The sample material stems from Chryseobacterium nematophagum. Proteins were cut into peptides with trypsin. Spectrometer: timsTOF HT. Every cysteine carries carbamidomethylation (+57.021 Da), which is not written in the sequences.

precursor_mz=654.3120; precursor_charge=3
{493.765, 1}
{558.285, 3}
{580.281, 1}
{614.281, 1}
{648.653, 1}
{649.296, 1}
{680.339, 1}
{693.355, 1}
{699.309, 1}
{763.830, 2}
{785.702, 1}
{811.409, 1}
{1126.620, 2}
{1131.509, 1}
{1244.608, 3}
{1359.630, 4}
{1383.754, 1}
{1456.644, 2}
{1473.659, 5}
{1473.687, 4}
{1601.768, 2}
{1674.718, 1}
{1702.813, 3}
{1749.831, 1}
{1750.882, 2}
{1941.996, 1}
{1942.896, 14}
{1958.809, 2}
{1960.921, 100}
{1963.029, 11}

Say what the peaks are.
  693.355 y5
  493.765 y7^2 +RH
  558.285 y8^2 +E
  1244.608 y9 +E
  1359.630 y10 +D
  1473.659 y11 +N
  1601.768 y12 +K
  1702.813 y13 +T
  1131.509 b9
  699.309 b11^2 +HE
  763.830 b12^2 +E
  1456.644 y11-NH3
  1960.921 precursor

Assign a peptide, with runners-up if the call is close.
(pyro)-QFTKNDEERHEEFIR (near certain, 99%)